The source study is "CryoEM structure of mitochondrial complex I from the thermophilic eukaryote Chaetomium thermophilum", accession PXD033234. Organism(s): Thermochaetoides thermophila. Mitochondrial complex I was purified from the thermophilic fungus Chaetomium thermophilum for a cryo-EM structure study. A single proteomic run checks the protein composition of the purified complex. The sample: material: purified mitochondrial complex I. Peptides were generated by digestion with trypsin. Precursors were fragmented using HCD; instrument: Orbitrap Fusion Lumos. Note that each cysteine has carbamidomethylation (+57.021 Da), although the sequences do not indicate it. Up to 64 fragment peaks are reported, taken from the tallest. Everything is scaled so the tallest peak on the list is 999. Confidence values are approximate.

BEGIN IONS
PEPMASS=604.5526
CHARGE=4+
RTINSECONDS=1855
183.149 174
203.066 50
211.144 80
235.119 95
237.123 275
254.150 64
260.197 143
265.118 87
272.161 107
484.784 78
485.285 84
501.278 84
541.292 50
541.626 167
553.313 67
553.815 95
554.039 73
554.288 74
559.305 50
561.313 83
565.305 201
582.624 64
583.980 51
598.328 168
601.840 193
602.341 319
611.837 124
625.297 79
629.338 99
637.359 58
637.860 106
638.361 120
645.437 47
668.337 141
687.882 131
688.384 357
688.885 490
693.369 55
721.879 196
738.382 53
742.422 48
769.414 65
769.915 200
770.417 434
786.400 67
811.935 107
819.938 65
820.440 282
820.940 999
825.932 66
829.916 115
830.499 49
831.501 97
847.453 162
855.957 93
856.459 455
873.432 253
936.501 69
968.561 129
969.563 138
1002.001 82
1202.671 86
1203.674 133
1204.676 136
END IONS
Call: SDPLSGISSEGYTGKGHIQSAPAR
Posterior probability: 99%
Mods: none
Chemical formula: C102H163N31O37
Calculated mass: 2414.1826 Da
Mass error: -0.5 ppm
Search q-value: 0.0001
Neutral mass: 2414.181 Da
Order not fixed by the main ion series: S1-D2, P3-L4, S5-I7, G14-K15, G16-H17, S20-R24
Labelled peaks:
501.278: y5
629.338: y6
742.422: y7
936.501: y9
561.313: y11 2+
611.837: y12 2+
693.369: y13 2+
721.879: y14 2+
786.400: y15 2+
829.916: y16 2+
873.432: y17 2+
582.624: y17 3+
1002.001: y20 2+
668.337: y20 3+
738.382: y22 3+
554.039: y22 4+
203.066: b2
554.288: y22 4+ isotope